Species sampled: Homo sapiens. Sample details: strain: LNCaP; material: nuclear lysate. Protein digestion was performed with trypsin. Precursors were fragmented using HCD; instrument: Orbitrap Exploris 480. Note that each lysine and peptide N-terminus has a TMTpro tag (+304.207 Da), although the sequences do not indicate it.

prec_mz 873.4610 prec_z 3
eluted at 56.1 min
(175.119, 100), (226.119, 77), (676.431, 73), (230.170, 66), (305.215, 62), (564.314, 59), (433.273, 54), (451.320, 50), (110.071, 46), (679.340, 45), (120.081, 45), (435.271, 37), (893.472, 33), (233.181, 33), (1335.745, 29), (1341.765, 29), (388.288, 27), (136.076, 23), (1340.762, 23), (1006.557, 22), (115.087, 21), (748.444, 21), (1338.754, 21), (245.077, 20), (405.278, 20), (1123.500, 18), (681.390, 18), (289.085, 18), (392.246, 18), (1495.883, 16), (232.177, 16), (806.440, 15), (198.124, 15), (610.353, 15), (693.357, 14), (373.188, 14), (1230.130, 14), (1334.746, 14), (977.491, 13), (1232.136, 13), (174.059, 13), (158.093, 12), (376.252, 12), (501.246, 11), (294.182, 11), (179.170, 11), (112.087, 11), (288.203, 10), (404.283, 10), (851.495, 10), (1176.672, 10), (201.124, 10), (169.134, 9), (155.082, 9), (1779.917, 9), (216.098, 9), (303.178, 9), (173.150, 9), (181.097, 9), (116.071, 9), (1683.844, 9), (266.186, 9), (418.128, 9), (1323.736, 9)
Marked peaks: y1 +R at 175.119, y2 +I at 288.203, y3 +F at 435.271, y5 +EE at 693.357, y6 +L at 806.440, y7 +S at 893.472, y8 +L at 1006.557, y10 +GK at 1495.883, y10^2+ at 748.444, b1 +Q at 433.273, b2 +M at 564.314, b3 +D at 679.340, b7 at 1123.500, y1-NH3 at 158.093, a1 at 405.278, imm(R-NH3) at 112.087, imm(F) at 120.081, intact tag at 305.215
Leading candidate: QMDTNNDGKLSLEEFIR, probability 0.99
Backbone bonds with an ion: 11 of 16 | Residues the ladder does not order: T4-D7, G8-K9